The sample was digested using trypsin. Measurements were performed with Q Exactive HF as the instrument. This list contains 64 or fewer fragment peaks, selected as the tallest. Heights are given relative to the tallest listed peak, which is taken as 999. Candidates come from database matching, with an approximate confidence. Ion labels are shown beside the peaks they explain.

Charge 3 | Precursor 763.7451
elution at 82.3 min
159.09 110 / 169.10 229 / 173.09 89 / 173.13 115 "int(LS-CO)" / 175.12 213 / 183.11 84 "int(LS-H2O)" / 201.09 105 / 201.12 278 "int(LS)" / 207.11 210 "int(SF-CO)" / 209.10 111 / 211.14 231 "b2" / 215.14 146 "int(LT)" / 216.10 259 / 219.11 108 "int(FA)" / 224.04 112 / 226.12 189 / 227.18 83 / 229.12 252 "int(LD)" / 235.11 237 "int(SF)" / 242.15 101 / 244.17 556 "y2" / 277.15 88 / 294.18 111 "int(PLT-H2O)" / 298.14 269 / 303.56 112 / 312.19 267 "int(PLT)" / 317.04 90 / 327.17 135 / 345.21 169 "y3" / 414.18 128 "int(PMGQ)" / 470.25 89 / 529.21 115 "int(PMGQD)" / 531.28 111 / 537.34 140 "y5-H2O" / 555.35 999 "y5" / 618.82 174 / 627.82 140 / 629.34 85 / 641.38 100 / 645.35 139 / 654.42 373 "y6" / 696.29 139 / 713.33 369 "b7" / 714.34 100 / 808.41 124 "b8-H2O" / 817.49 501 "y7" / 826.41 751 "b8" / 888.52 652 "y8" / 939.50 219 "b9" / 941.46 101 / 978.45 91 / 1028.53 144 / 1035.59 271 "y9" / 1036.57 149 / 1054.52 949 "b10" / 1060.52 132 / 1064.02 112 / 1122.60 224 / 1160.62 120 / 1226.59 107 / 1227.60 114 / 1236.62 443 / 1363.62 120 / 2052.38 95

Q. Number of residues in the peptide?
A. Residue count: 21.

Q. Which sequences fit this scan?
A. IPMGQDALLDLSFAYVPLTPK, 0.99